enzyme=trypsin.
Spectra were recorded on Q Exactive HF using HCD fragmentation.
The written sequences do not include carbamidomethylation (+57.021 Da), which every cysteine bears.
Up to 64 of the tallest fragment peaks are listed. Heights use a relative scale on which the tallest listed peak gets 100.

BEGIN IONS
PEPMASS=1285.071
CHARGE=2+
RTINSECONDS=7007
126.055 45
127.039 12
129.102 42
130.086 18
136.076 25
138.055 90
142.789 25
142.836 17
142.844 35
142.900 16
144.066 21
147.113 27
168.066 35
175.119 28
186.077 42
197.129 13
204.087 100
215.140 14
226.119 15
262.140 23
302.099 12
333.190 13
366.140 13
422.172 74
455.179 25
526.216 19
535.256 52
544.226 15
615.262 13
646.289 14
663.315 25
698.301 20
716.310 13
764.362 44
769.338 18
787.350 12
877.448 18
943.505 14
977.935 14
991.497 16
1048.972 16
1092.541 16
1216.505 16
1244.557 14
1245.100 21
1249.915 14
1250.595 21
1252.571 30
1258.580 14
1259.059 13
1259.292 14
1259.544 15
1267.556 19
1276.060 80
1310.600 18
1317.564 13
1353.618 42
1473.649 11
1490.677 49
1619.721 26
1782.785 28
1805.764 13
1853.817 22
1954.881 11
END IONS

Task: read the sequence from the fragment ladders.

The neutral mass of the precursor (m/z 1285.071, 2+) is 2568.127 Da.

y series read C-terminus first; origin at water plus a proton (19.018):
y1 147.113: +128.095 = K
y2 262.140: +115.027 = D
y3 422.172: +160.032 = C(+57.02)
y4 535.256: +113.084 = L/I
y5 663.315: +128.059 = Q
y6 764.362: +101.047 = T
y7 877.448: +113.086 = L/I
y8 991.497: +114.049 = N
y9 1092.541: +101.044 = T
y10 1252.571: +160.030 = C(+57.02)
y11 1353.618: +101.047 = T
y12 1490.677: +137.059 = H
y13 1619.721: +129.044 = E
y14 1782.785: +163.064 = Y
y15 1853.817: +71.032 = A
y16 1954.881: +101.064 = T
Final y -> MH+: 614.25 = an unassigned stretch

Here is the b series, read from the N-terminus and starting from a proton (1.007):
b(n) 544.226: +543.219 = an unassigned stretch
b(n) 615.262: +71.036 = A
b(n) 716.310: +101.048 = T
b(n) 787.350: +71.040 = A
b(n) 1216.505: +429.155 = an unassigned stretch
b(n) 1317.564: +101.059 = T
b(n) 1805.764: +488.200 = an unassigned stretch

These steps get as far as [gap 543.219]ATAYEHTCTNLTQLCDK, leaving the gaps open. L = Leu or Ile.

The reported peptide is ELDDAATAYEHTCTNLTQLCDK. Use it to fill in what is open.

ELDDA weighs 543.218, for the gap of 543.219.
Its calculated mass is 2568.111 Da, and the precursor gives 2568.127.

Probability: 99%
Annotation:
129.10 → y1-H2O
130.09 → y1-NH3
136.08 → Imm-Y
147.11 → y1
215.14 → a2
262.14 → y2
302.10 → internal-DDA
422.17 → y3
455.18 → b4-H2O
526.22 → b5-H2O
535.26 → y4
544.23 → b5
615.26 → b6
646.29 → y5-NH3
663.32 → y5
698.30 → b7-H2O
716.31 → b7
764.36 → y6
769.34 → b8-H2O
787.35 → b8
877.45 → y7
977.94 → y16²⁺
991.50 → y8
1048.97 → y18²⁺
1092.54 → y9
1216.51 → b11
1252.57 → y10
1276.06 → precursor-H2O²⁺
1317.56 → b12
1353.62 → y11
1473.65 → y12-NH3
1490.68 → y12
1619.72 → y13
1782.79 → y14
1805.76 → b16
1853.82 → y15
1954.88 → y16